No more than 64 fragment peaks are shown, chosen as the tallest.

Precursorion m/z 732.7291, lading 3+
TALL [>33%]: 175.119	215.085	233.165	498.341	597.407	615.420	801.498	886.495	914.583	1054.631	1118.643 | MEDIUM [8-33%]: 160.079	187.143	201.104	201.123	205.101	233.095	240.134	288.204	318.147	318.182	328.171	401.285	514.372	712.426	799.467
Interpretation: LFGFLGSLLTTC[+57.0215]SSDVPLLR
How sure: fairly confident
Chemical formula: C100H162N24O29S
Matched intensity: 45%
Bonds covered: 9 of 19
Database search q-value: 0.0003
Measured neutral mass: 2195.165 Da
Stretches of unproven order: L1-G3, F4-C12
Fragment annotation: {"175.119": "y1", "201.123": "int SL", "233.165": "a2", "288.204": "y2", "318.182": "b3", "401.285": "y3", "498.341": "y4", "597.407": "y5", "712.426": "y6", "799.467": "y7", "886.495": "y8"}

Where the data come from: The sample was sourced from Mus musculus. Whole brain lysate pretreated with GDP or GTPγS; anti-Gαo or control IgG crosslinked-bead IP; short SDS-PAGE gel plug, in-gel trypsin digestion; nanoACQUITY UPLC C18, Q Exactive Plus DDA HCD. Sample conditions: material: whole brain lysate immunoprecipitate; treatment: anti-Gαo IP, GTPγS; dose: 100 µM nucleotide; extract: gel plug in-gel tryptic digest. The digestion used trypsin. MS used: Q Exactive Plus.